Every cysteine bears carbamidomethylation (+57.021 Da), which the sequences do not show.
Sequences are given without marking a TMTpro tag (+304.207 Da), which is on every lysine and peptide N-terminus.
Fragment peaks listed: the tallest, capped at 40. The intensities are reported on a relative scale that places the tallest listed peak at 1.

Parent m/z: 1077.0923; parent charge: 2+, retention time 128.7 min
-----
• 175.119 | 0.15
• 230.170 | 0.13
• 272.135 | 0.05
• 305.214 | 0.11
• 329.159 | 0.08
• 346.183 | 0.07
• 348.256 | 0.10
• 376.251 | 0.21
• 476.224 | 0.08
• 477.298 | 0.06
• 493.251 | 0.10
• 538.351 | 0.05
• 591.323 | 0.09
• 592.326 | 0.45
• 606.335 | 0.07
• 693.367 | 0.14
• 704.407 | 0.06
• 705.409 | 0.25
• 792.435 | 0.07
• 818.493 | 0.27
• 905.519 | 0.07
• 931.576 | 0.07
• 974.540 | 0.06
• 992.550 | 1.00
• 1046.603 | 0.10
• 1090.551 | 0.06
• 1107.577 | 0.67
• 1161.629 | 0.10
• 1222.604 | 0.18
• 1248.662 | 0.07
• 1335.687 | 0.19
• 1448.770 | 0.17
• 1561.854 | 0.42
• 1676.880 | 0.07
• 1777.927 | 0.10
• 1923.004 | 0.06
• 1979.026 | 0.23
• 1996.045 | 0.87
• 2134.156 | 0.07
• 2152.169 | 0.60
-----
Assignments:
y(1)	175.119
y(2)-NH3	272.135
whole tag	305.214
y(3)-NH3	329.159
y(3)	346.183
a(1)	348.256
b(1)	376.251
y(4)-NH3	476.224
b(2)	477.298
y(4)	493.251
b(3)	592.326
y(5)	606.335
y(6)	693.367
b(4)	705.409
y(7)	792.435
b(5)	818.493
y(8)	905.519
b(6)	931.576
y(9)-H2O	974.540
y(9)	992.550
b(7)	1046.603
y(10)-NH3	1090.551
y(10)	1107.577
b(8)	1161.629
y(11)	1222.604
b(9)	1248.662
y(12)	1335.687
y(13)	1448.770
y(14)	1561.854
y(15)	1676.880
y(16)	1777.927
Plausible peptides:
1. ATDLLLDDSLVSLFGNR, 0.99
Theoretical neutral mass: 2152.1700 Da
Error: +0.0 ppm
Intensity explained: 72%
Bond coverage: 15 of 16
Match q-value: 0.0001
Source protein: Peroxiredoxin-5, mitochondrial (Prdx5, P99029)
Location: 156-172
Measured neutral mass: 2152.170 Da
Residues the ladder does not order: G15-N16

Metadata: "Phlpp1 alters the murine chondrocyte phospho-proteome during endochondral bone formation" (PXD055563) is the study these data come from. Organism of origin: Mus musculus. Enzymatic digestion was performed using trypsin. The instrument used was Orbitrap Fusion Lumos.